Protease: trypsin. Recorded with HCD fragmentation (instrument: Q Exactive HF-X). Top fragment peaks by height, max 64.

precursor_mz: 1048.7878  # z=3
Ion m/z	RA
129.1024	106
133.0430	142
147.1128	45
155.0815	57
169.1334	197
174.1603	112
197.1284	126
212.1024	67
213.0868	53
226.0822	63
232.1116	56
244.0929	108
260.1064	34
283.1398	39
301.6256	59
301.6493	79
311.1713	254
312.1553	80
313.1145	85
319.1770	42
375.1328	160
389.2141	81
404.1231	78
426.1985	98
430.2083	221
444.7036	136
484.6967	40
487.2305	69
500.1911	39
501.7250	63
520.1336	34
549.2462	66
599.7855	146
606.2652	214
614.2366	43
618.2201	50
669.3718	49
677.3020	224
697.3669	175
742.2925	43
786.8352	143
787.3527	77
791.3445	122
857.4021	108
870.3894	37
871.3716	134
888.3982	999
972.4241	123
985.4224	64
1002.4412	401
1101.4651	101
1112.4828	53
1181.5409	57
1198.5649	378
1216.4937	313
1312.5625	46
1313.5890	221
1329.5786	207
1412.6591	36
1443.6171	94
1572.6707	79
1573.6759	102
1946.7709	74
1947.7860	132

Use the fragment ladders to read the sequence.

The neutral mass is 3143.342 Da for the 3+ precursor at m/z 1048.7878.

y series, read from the C-terminus, starting from water plus a proton (19.018):
y1 147.1128: +128.0950 = K
y3 389.2141: +242.1013 = possibly N + Q (order not shown)
y4 549.2462: +160.0321 = C(+57.02)
y5 606.2652: +57.0190 = G
y6 677.3020: +71.0368 = A
y7 791.3445: +114.0425 = N
y8 888.3982: +97.0537 = P
y9 1002.4412: +114.0430 = N
y11 1198.5649: +196.1237 = possibly P + V (order not shown)
y12 1313.5890: +115.0241 = D
y13 1412.6591: +99.0701 = V
Last y ion to MH+: 1731.69 = an unresolved gap

b ions: N-terminus first, starting mass one proton (1.007):
b2 155.0815: +154.0742 = possibly G + P (order not shown)
b4 430.2083: +275.1268 = possibly F + Q, or K + M(+15.99) (order not shown)
b5 487.2305: +57.0222 = G
b7 697.3669: +210.1364 = possibly L/I + P (order not shown)
b8 857.4021: +160.0352 = C(+57.02)
b9 972.4241: +115.0220 = D
b10 1101.4651: +129.0410 = E
b11 1216.4937: +115.0286 = D
b12 1329.5786: +113.0849 = L/I
b13 1443.6171: +114.0385 = N
b14 1572.6707: +129.0536 = E

b 1572.6707 plus y 1412.6591 differs from the neutral mass plus two protons by 160.03 = C(+57.02)

Result: <154.0742><275.1268>G<210.1364>C[+57.0215]DEDLNEC[+57.0215]VD<196.1237>NPNAGC[+57.0215]<242.1013>K, incomplete where a mass is shown. Read L as L or I.

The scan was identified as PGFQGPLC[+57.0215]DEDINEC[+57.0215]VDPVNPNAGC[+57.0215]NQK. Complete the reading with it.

154.0742 = PG (calculated 154.074)
275.1268 = FQ (calculated 275.127)
210.1364 = PL (calculated 210.137)
196.1237 = PV (calculated 196.121)
242.1013 = NQ (calculated 242.102)
Peptide mass: 3143.338 Da (calculated).

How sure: confident, 99%
Identified fragments: [(129.1024, "y_1-H2O"), (133.0430, "C(cam) immonium"), (147.1128, "y_1"), (155.0815, "b_2"), (169.1334, "PV-CO internal"), (197.1284, "PV internal"), (212.1024, "NP internal"), (213.0868, "DP internal"), (226.0822, "NE-H2O internal"), (232.1116, "C[+57.0215]V-CO internal"), (244.0929, "NE internal"), (260.1064, "C[+57.0215]V internal"), (283.1398, "QGP internal"), (311.1713, "PVN internal"), (312.1553, "VDP internal"), (375.1328, "C[+57.0215]VD internal"), (389.2141, "y_3"), (404.1231, "NEC[+57.0215] internal"), (426.1985, "DPVN internal"), (430.2083, "b_4"), (444.7036, "y_8²⁺"), (487.2305, "b_5"), (500.1911, "PNAGC[+57.0215] internal"), (501.7250, "y_9²⁺"), (520.1336, "C[+57.0215]DED internal"), (549.2462, "y_4"), (599.7855, "y_11²⁺"), (606.2652, "y_5"), (614.2366, "PNAGC[+57.0215]N internal"), (669.3718, "a_7"), (677.3020, "y_6"), (697.3669, "b_7"), (791.3445, "y_7"), (857.4021, "b_8"), (871.3716, "y_8-NH3"), (888.3982, "y_8"), (972.4241, "b_9"), (985.4224, "y_9-NH3"), (1002.4412, "y_9"), (1101.4651, "b_10"), (1181.5409, "y_11-NH3"), (1198.5649, "y_11"), (1216.4937, "b_11"), (1312.5625, "b_12-NH3"), (1313.5890, "y_12"), (1329.5786, "b_12"), (1412.6591, "y_13"), (1443.6171, "b_13"), (1572.6707, "b_14"), (1573.6759, "b_14 iso1")]